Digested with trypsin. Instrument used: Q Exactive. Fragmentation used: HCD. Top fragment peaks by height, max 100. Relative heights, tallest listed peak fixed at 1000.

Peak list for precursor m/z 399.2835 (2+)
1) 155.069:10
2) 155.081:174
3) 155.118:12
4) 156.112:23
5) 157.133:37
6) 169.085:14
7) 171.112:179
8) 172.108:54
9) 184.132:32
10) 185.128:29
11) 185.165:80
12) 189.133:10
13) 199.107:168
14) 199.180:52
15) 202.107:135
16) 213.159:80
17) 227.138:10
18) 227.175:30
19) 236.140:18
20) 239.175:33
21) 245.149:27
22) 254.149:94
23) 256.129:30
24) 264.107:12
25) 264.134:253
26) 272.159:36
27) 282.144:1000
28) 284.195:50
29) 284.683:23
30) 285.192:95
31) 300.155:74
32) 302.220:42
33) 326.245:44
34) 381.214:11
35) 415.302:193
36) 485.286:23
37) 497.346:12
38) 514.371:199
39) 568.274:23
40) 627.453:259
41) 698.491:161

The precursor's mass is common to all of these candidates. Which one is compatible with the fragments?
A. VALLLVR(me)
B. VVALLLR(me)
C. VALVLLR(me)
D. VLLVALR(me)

C

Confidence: 90%
Fragment annotation:
171.112,b(2)
172.108,y(1)-17
189.133,y(1)
284.195,b(3)
285.192,y(2)-17
302.220,y(2)
326.245,internal-LVL
415.302,y(3)
497.346,y(4)-17
514.371,y(4)
627.453,y(5)
698.491,y(6)